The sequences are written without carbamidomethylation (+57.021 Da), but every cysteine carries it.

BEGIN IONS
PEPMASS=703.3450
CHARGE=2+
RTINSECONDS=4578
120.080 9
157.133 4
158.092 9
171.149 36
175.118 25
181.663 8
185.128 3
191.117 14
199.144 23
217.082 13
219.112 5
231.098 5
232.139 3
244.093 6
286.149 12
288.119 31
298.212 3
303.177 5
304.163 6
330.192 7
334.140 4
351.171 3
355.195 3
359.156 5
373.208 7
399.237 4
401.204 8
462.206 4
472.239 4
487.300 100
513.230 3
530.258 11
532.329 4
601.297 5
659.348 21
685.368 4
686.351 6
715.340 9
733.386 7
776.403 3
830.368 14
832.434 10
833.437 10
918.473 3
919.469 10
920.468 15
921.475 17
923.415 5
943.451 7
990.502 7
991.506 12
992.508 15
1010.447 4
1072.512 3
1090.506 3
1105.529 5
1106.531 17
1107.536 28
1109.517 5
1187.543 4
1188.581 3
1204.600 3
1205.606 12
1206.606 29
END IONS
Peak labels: 175.118 is y1 +R, 733.386 is y7, 231.098 is b2 +TE, 158.092 is y1-NH3
Proposed peptide: TELDDVSSLPSSR
Reliability: fairly confident, 90%
Alternatives: none
Elemental formula: C57H96N16O25; Monoisotopic mass: 1404.6733 Da; Precursor mass error: +1.6 ppm; Bonds covered: 3 of 12; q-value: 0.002; Measured neutral mass: 1404.675 Da
Likely co-fragmented peptide: AFDQIDNAPEER (2+, m/z 702.82): 219.112 is b2, 304.163 is y2, 334.140 is b3, 530.258 is y4, 601.297 is y5, 715.340 is y6, 830.368 is y7, 943.451 is y8

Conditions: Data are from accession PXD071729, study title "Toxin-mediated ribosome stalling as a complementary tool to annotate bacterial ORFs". Organism(s): Mycobacterium tuberculosis H37Rv. The sample was digested using trypsin. The data come from Orbitrap Eclipse.